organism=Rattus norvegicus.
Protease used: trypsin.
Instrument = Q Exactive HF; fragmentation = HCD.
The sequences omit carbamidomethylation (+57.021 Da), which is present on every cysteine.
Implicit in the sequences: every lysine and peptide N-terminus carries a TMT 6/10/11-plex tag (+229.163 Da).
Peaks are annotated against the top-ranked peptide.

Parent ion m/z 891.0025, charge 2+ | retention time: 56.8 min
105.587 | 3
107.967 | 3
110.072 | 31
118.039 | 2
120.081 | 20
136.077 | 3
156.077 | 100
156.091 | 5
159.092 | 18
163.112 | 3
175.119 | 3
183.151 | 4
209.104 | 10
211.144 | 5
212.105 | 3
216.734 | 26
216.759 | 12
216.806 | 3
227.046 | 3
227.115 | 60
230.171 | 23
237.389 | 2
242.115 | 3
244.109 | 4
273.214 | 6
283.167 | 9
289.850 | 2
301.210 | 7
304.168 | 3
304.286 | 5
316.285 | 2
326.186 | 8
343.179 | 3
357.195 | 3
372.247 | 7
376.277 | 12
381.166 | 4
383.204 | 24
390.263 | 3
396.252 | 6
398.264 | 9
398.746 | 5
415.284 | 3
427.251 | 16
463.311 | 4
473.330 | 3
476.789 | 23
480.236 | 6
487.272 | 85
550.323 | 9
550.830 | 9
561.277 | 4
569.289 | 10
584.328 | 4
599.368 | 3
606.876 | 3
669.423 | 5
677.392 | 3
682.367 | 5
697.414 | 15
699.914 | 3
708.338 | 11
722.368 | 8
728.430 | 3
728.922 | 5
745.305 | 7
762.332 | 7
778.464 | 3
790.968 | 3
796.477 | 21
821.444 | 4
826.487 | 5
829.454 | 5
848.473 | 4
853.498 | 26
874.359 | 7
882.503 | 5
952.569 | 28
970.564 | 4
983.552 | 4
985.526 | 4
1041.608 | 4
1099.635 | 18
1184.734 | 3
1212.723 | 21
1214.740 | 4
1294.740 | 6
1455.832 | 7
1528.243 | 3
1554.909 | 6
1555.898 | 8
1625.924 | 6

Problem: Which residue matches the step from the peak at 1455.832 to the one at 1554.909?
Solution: The peaks are 99.077 apart, matching valine (V) with residue mass 99.068.

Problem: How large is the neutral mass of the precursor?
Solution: Take the m/z, subtract 1.00728, multiply what remains by 2, and you get 1779.990 Da.

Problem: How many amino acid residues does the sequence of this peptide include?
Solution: A total of 15 residues.

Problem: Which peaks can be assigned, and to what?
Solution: {"156.08": "y1+ +H", "227.12": "y2+ +A", "326.19": "y3+ +V", "383.20": "y4+ +G", "569.29": "y5+ +W", "682.37": "y6+ +L", "985.53": "y9+ +GVF", "1294.74": "y12+ +PLV", "301.21": "b1+ +A", "372.25": "b2+ +A", "487.27": "b3+ +D", "584.33": "b4+ +P", "697.41": "b5+ +L", "796.48": "b6+ +V", "853.50": "b7+ +G", "952.57": "b8+ +V", "1099.64": "b9+ +F", "1212.72": "b10+ +L", "1455.83": "b12+ +WG", "1554.91": "b13+ +V", "1625.92": "b14+ +A", "209.10": "y2-H2O+", "778.46": "b6-H2O+", "273.21": "a1+", "1184.73": "a10+", "882.50": "prec-NH3++", "183.15": "internal PL-CO", "211.14": "internal PL", "244.11": "internal WG", "304.17": "internal GVF", "343.18": "internal WGV", "357.20": "internal LWG", "110.07": "immonium H", "120.08": "immonium F", "159.09": "immonium W", "230.17": "whole tag"}

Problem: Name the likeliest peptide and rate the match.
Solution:
1. AADPLVGVFLWGVAH, secure